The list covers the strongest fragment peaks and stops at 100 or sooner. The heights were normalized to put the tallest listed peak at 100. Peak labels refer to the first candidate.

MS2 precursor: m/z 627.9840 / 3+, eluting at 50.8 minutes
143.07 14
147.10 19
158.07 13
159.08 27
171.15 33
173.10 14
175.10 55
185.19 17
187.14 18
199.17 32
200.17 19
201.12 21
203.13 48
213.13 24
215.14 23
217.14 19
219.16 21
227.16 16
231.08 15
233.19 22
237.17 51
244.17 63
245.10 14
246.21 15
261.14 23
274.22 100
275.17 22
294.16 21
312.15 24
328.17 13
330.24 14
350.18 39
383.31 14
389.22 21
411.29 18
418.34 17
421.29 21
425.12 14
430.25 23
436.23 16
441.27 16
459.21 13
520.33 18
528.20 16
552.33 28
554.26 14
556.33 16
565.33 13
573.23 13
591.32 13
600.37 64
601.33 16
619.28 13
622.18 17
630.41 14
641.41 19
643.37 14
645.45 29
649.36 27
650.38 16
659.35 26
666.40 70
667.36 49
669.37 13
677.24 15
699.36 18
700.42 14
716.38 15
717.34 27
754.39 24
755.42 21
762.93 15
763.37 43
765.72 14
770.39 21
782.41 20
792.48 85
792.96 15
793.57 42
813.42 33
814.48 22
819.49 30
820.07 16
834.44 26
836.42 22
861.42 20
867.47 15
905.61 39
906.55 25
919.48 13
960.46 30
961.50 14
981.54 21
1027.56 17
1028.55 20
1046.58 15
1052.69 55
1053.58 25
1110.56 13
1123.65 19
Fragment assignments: y6+ 600.37 | y2+ 244.17 | a2+ 237.17 | y7++ 350.18 | y4+ 430.25 | b7+ 836.42 | y8+ 770.39 | y1+ 147.10 | y7+ 699.36 | y6+ isotope 601.33 | b15++ 820.07 | y10+ 1046.58
Peptide: TYPEMTIFEAVGLGEPK
Posterior probability: 90%
Competing matches: none
Modifications: none
Chemical formula: C86H132N18O27S
Error: +3.8 ppm
Share of listed intensity explained: 15%
Protein: Ig family protein (Nmar_0231, A9A2Z9)
Organism: Nitrosopumilus maritimus
Measured neutral mass: 1880.930 Da
Order not fixed by the main ion series: T1-I7, F8-E9, G12-L13, G14-E15

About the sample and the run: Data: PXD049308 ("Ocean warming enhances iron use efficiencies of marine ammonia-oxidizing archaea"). Taxonomy: Nitrosopumilus maritimus SCM1. Mid-exponential cells; proteins extracted by modified bead-beating method, trypsin digested; LC-MS/MS on Dionex nanoLC coupled to Thermo Orbitrap Fusion. The sample: strain: SCM1; material: whole cells; medium: trace metal clean medium with 1 mM ammonia. Digestion protease: trypsin. Run on Orbitrap Fusion. Fragment masses are of low resolution, good to about 0.5 m/z.